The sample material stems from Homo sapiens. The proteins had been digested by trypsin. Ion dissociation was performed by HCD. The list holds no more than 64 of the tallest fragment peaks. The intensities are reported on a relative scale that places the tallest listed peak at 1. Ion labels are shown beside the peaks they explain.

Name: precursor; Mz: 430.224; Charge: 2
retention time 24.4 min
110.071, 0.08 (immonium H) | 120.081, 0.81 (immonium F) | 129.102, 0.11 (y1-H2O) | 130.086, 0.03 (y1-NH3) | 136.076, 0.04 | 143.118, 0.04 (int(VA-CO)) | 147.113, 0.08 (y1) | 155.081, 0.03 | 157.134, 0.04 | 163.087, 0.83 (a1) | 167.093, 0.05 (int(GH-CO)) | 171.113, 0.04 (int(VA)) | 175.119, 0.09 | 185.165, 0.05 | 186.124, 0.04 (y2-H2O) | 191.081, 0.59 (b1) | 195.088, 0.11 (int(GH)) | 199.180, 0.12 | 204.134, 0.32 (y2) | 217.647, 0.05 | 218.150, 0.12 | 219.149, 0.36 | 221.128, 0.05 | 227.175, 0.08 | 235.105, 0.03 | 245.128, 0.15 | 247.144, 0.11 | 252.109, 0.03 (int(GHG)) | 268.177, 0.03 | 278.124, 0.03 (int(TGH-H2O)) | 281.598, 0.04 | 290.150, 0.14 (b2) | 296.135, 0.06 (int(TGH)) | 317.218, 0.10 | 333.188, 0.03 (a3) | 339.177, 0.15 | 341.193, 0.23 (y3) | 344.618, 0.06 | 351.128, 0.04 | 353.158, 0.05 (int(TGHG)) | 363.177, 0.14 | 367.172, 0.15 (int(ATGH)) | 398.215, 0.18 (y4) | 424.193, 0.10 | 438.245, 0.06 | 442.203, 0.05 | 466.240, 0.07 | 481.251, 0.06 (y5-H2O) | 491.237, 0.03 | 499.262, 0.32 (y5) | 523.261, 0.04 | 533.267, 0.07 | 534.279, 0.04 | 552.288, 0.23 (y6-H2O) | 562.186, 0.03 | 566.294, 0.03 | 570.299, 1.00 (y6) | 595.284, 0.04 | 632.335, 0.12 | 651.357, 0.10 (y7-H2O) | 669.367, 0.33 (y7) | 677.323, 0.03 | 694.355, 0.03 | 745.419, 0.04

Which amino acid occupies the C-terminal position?
Lysine (K)

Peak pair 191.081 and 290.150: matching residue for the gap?
Gap of 99.069 observed, consistent with residue mass 99.068 for valine (V).

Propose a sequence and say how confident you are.
#1 [Carbamyl]-FVATGHGK	99%

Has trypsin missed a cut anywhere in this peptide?
No missed cleavages.

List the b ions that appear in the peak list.
b1 and b2.

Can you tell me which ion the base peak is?
m/z 570.299 is labelled y6, which refers to the last 6 residues (ATGHGK), charge 1+.